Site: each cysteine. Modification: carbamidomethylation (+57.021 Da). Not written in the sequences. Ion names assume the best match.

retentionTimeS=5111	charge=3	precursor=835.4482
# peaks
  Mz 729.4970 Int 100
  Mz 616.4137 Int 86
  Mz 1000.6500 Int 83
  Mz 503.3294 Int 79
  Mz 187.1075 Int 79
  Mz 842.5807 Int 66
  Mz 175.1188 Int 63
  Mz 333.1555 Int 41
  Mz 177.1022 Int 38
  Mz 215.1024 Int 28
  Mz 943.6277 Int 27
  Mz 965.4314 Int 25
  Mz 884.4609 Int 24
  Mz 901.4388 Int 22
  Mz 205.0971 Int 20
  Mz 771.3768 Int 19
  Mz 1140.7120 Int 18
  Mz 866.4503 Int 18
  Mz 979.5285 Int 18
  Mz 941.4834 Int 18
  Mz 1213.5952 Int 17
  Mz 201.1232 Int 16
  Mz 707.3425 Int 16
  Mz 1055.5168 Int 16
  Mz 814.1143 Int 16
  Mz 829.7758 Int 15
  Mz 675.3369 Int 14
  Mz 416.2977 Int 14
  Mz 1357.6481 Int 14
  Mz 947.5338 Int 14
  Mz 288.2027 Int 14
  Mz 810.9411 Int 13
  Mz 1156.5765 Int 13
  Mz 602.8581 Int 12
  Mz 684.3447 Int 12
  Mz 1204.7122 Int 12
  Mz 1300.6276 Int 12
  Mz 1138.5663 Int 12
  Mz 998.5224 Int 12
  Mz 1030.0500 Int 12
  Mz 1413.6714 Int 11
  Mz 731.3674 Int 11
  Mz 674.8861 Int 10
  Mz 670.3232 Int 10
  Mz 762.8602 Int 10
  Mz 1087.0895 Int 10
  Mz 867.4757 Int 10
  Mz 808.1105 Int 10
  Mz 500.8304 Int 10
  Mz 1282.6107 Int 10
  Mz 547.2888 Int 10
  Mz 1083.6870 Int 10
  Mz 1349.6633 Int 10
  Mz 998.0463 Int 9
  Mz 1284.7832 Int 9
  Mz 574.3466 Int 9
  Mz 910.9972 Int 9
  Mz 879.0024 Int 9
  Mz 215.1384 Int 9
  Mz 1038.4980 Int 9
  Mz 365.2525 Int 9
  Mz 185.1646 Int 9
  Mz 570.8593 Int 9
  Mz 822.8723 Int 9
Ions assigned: y(1) +R (175.1188) | y(2) +I (288.2027) | y(3) +K (416.2977) | y(4) +S (503.3294) | y(5) +I (616.4137) | y(6) +L (729.4970) | y(6)(2+) (365.2525) | y(7) +L (842.5807) | y(8) +T (943.6277) | y(9) +G (1000.6500) | y(9)(2+) (500.8304) | y(10)(2+) +M[+15.9949] (574.3466) | y(11) +G (1204.7122) | y(11)(2+) (602.8581) | y(13)(2+) +GS (674.8861) | y(17)(2+) (810.9411) | y(18)(2+) +L (867.4757) | y(19)(2+) +S (910.9972) | y(20)(2+) +H (979.5285) | y(21)(2+) +T (1030.0500) | b(2) +GF (205.0971) | b(3) +Q (333.1555) | b(5) +LT (547.2888) | b(6) +H (684.3447) | b(7) +S (771.3768) | b(8) +L (884.4609) | b(9) +G (941.4834) | b(11) +GG (1055.5168) | b(12) +T (1156.5765) | b(13) +G (1213.5952) | b(14) +S (1300.6276) | b(15) +G (1357.6481) | y(10)-64 (1083.6870) | y(11)-64 (1140.7120) | y(11)-64(2+) (570.8593) | y(19)-64(2+) (879.0024) | y(20)-64(2+) (947.5338) | y(21)-64(2+) (998.0463) | b(8)-18 (866.4503) | b(11)-17 (1038.4980) | b(12)-18 (1138.5663) | b(14)-18 (1282.6107) | b(15)-18(2+) (670.3232) | b(18)-18(2+) (822.8723) | a(2) (177.1022) | parent-64(3+) (814.1143) | parent-17(3+) (829.7758) | internal SL (201.1232) | internal LT (215.1384)
Likeliest peptide: GFQLTHSLGGGTGSGM[+15.9949]GTLLISKIR
Match probability: 50%
Next best: GFQLTHSLGGGTGSGM[+15.9949]GTLLLSKIR - 50%
Precursor neutral mass: 2503.323 Da

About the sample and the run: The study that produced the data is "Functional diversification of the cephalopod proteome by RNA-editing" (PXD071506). Organisms in this study: Homo sapiens and Doryteuthis pealeii. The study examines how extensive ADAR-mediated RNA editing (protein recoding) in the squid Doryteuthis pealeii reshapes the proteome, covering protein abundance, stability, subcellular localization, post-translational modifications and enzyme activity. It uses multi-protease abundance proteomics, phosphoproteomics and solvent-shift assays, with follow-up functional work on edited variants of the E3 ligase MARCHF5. Digestion enzyme: trypsin. Which instrument and fragmentation? Orbitrap Exploris 480 and HCD.